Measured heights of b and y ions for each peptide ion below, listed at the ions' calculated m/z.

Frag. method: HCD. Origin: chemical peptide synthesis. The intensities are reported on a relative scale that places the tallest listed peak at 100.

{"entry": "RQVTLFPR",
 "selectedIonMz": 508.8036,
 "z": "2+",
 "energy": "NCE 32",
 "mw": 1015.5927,
 "productMz": [175.1190, 272.1717, 285.1670, 419.2401, 421.7478, 485.2831, 532.3242, 598.3671, 633.3719, 732.4403, 745.4355, 842.4883, 860.4988],
 "h": [42, 23, 4, 8, 4, 8, 8, 50, 23, 31, 100, 19, 73],
 "label": ["y1", "y2", "b2", "y3", "b7²⁺", "b4", "y4", "b5", "y5", "y6", "b6", "b7", "y7"]}

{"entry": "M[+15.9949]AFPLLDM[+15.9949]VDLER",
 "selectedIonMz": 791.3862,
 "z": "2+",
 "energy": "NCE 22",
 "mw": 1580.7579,
 "productMz": [175.1190, 219.0798, 366.1482, 417.2456, 463.2010, 532.2725, 576.2850, 608.8157, 631.3409, 682.3500, 689.3691, 778.3763, 804.3961, 893.4033, 1006.4874, 1050.4999, 1119.5714, 1165.5269, 1216.6241, 1278.6108, 1363.6926],
 "h": [3, 34, 85, 3, 1, 4, 6, 36, 2, 39, 9, 3, 1, 14, 9, 2, 3, 1, 100, 1, 7],
 "label": ["y1", "b2", "b3", "y3", "b4", "y4", "b5", "y10²⁺", "y5", "y11²⁺", "b6", "y6", "b7", "y7", "y8", "b9", "y9", "b10", "y10", "b11", "y11"]}

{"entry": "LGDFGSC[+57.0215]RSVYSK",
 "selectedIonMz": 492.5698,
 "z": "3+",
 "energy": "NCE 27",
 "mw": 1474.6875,
 "productMz": [147.1128, 171.1128, 234.1448, 286.1397, 397.2082, 493.7398, 522.2505, 595.7848, 653.2982, 681.8090, 1043.4939],
 "h": [3, 8, 5, 5, 3, 2, 15, 28, 33, 100, 1],
 "label": ["y1", "b2", "y2", "b3", "y3", "y8²⁺", "y9²⁺", "y10²⁺", "y11²⁺", "y12²⁺", "y9"]}

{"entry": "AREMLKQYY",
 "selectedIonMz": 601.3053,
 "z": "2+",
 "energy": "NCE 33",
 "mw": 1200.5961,
 "productMz": [182.0812, 228.1455, 345.1445, 357.1881, 365.2074, 429.2367, 473.2031, 510.7684, 601.3126, 729.4076, 857.4662, 1020.5295],
 "h": [18, 3, 29, 3, 2, 38, 2, 31, 100, 77, 36, 2],
 "label": ["y1", "b2", "y2", "b3", "b6²⁺", "b7²⁺", "y3", "b8²⁺", "b5", "b6", "b7", "b8"]}

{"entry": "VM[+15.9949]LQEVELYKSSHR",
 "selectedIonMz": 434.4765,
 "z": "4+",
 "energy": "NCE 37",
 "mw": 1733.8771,
 "productMz": [175.1190, 247.1111, 307.6721, 312.1779, 360.1952, 389.2037, 399.2099, 445.7458, 486.2419, 488.2537, 510.2671, 559.8013, 614.3369, 617.2963, 777.4002, 890.4843, 1019.5269],
 "h": [48, 50, 12, 7, 22, 20, 20, 9, 100, 14, 13, 2, 56, 14, 40, 6, 3],
 "label": ["y1", "b2", "y5²⁺", "y2", "b3", "y6²⁺", "y3", "y7²⁺", "y4", "b4", "y8²⁺", "y9²⁺", "y5", "b5", "y6", "y7", "y8"]}

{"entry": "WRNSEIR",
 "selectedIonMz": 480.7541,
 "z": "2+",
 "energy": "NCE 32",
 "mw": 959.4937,
 "productMz": [175.1190, 288.2030, 337.1562, 343.1877, 387.7145, 417.2456, 457.2306, 504.2776, 544.2626, 618.3206, 673.3052, 786.3893],
 "h": [78, 57, 9, 9, 8, 4, 3, 12, 8, 57, 100, 34],
 "label": ["y1", "y2", "b5²⁺", "b2", "y6²⁺", "y3", "b3", "y4", "b4", "y5", "b5", "b6"]}

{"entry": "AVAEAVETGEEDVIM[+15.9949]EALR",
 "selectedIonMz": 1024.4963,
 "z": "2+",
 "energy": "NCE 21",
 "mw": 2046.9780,
 "productMz": [171.1128, 175.1190, 242.1499, 288.2030, 359.2401, 371.1925, 442.2296, 488.2827, 541.2980, 635.3181, 670.3406, 748.4022, 771.3883, 803.8851, 828.4098, 839.4036, 847.4706, 903.9249, 939.4435, 957.4524, 962.4976, 1086.4950, 1091.5402, 1201.5219, 1220.5828, 1277.6042, 1300.5903, 1378.6519, 1413.6744, 1507.6945, 1560.7098, 1606.7629, 1677.8000, 1689.7523, 1760.7894, 1806.8425, 1873.8735],
 "h": [5, 21, 9, 20, 20, 32, 62, 22, 87, 47, 59, 43, 56, 6, 11, 8, 13, 14, 21, 21, 34, 15, 36, 9, 26, 100, 23, 77, 14, 74, 6, 24, 11, 5, 4, 2, 4],
 "label": ["b2", "y1", "b3", "y2", "y3", "b4", "b5", "y4", "b6", "y5", "b7", "y6", "b8", "y14²⁺", "b9", "y15²⁺", "y7", "y16²⁺", "y17²⁺", "b10", "y8", "b11", "y9", "b12", "y10", "y11", "b13", "y12", "b14", "y13", "b15", "y14", "y15", "b16", "b17", "y16", "b18"]}

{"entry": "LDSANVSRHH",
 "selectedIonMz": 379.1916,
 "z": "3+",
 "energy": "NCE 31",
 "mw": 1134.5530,
 "productMz": [156.0768, 229.1183, 268.6380, 293.1357, 316.1503, 318.1722, 375.1937, 410.7123, 449.2368, 454.2283, 511.7418, 536.2688, 635.3372, 749.3801, 820.4172],
 "h": [100, 21, 2, 7, 1, 6, 24, 22, 8, 44, 49, 69, 34, 43, 10],
 "label": ["y1", "b2", "y4²⁺", "y2", "b3", "y5²⁺", "y6²⁺", "y7²⁺", "y3", "y8²⁺", "y9²⁺", "y4", "y5", "y6", "y7"]}

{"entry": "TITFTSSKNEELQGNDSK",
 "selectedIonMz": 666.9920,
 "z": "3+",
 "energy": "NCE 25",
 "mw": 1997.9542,
 "productMz": [215.1390, 234.1448, 316.1867, 324.6510, 381.1931, 520.2361, 619.7986, 648.2947, 674.8206, 718.3366, 761.3788, 768.8605, 842.3947, 890.4214, 892.9185, 1133.5070, 1238.5900],
 "h": [27, 6, 7, 1, 2, 9, 2, 7, 3, 10, 5, 23, 21, 2, 100, 2, 2],
 "label": ["b2", "y2", "b3", "y6²⁺", "y7²⁺", "y5", "b11²⁺", "y6", "y12²⁺", "y13²⁺", "y7", "y14²⁺", "y15²⁺", "y8", "y16²⁺", "y10", "b11"]}

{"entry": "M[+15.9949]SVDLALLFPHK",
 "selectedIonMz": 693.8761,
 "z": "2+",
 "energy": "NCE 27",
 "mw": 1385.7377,
 "productMz": [147.1128, 235.0747, 284.1717, 334.1431, 381.2245, 449.1701, 527.3082, 528.2929, 562.2542, 576.8424, 633.2913, 641.3770, 746.3753, 754.4610, 825.4981, 859.4594, 938.5822, 1006.5278, 1053.6091, 1152.6776, 1239.7096],
 "h": [9, 48, 22, 46, 99, 33, 3, 67, 14, 6, 15, 41, 18, 57, 82, 15, 35, 9, 100, 34, 14],
 "label": ["y1", "b2", "y2", "b3", "y3", "b4", "y9²⁺", "y4", "b5", "y10²⁺", "b6", "y5", "b7", "y6", "y7", "b8", "y8", "b9", "y9", "y10", "y11"]}

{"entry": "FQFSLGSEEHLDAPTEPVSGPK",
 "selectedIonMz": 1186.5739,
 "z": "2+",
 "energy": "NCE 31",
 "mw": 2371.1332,
 "productMz": [147.1128, 244.1656, 276.1343, 301.1870, 388.2191, 423.2027, 487.2875, 510.2347, 584.3402, 623.3188, 674.3488, 680.3402, 713.3828, 731.3359, 738.8701, 767.3723, 803.3914, 814.4305, 846.9074, 875.4182, 896.4149, 911.4833, 931.9601, 975.4762, 982.5204, 1025.4574, 1049.0104, 1097.5474, 1113.0397, 1162.5164, 1210.6313, 1275.6005, 1347.6903, 1390.6273, 1461.6644, 1476.7329, 1659.7649, 1692.8075, 1749.8290, 1788.8075, 1862.9131, 1949.9451, 1984.9287],
 "h": [6, 26, 58, 34, 64, 13, 4, 8, 100, 3, 6, 2, 12, 1, 1, 2, 2, 3, 5, 15, 4, 78, 8, 14, 60, 5, 18, 44, 3, 19, 29, 16, 23, 24, 20, 13, 2, 5, 15, 9, 2, 2, 3],
 "label": ["y1", "y2", "b2", "y3", "y4", "b3", "y5", "b4", "y6", "b5", "y13²⁺", "b6", "y7", "b13²⁺", "y14²⁺", "b7", "y15²⁺", "y8", "y16²⁺", "y17²⁺", "b8", "y9", "y18²⁺", "y19²⁺", "y10", "b9", "y20²⁺", "y11", "y21²⁺", "b10", "y12", "b11", "y13", "b12", "b13", "y14", "b15", "y16", "y17", "b16", "y18", "y19", "b18"]}